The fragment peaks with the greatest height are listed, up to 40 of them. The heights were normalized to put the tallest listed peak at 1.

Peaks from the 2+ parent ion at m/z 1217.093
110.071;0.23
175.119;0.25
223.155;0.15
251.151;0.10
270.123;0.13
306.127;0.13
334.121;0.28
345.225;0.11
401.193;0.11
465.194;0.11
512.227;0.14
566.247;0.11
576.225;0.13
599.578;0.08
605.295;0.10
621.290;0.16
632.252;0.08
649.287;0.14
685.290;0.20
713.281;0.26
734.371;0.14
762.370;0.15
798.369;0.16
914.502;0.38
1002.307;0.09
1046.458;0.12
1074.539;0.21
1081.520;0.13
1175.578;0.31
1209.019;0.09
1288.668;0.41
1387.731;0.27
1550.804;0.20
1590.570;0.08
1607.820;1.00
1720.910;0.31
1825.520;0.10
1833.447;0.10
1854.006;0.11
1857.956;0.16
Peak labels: 175.119 y1, 345.225 y3, 914.502 y9, 1074.539 y10, 1175.578 y11, 1288.668 y12, 1387.731 y13, 1550.804 y14, 1607.820 y15, 1720.910 y16, 1857.956 y17, 334.121 b2, 576.225 b4, 713.281 b5, 1046.458 b8, 270.123 b2-CH4SO, 512.227 b4-CH4SO, 649.287 b5-CH4SO, 762.370 b6-CH4SO, 1081.520 b9-CH4SO, 621.290 b10-NH3++, 306.127 a2, 685.290 a5, 223.155 int HL-CO, 251.151 int HL, 566.247 int WNQH, 110.071 Imm-H
Possible identities:
1. M(ox)WNQHLGYVLTC(cam)PSNLGTGLR, 0.99
Modifications: oxidation on M1 and carbamidomethylation on C12
Molecular formula: C106H165N31O31S2
Calculated mass: 2432.1729 Da
Share of listed intensity explained: 82%
Source protein: Creatine kinase M-type (CKM, P06732)
Organism: Homo sapiens
Order not fixed by the main ion series: M1-W2, N3-Q4, P13-T18, G19-L20

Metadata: The sample is from Homo sapiens. Experimental condition: clinical group: histologically normal; time: adult; material: heart; extract: basic reversed-phase peptide fractionation; method: basic reversed-phase fractionation, LTQ Orbitrap Elite; fraction: 05. Fragmentation type: HCD.